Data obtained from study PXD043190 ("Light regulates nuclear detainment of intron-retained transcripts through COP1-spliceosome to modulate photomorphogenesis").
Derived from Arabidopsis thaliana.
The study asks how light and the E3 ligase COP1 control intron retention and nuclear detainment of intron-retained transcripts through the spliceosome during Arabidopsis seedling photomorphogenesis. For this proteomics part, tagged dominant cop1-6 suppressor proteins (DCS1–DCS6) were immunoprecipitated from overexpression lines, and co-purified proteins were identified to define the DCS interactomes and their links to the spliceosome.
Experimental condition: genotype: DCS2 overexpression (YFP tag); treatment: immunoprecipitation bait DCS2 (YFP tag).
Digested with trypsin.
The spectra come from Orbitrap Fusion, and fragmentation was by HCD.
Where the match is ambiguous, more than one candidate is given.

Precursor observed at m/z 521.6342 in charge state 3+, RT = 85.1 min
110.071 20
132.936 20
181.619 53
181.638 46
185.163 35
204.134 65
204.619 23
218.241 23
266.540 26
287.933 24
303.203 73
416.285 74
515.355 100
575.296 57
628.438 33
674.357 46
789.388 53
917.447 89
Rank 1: EGVVHAVDQLVLVGK, 90%
Modified residues: none
Formula: C70H119N19O21
Calculated mass: 1561.8828 Da
Mass error: -1.3 ppm
Cleavages seen: 5 of 14
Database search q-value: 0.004
Observed mass: 1561.881 Da
Ion assignments:
immonium H: 110.071
y_2: 204.134
y_3: 303.203
y_4: 416.285
y_5: 515.355
b_6-H2O: 575.296
y_6: 628.438
b_7-H2O: 674.357
b_8-H2O: 789.388
b_9-H2O: 917.447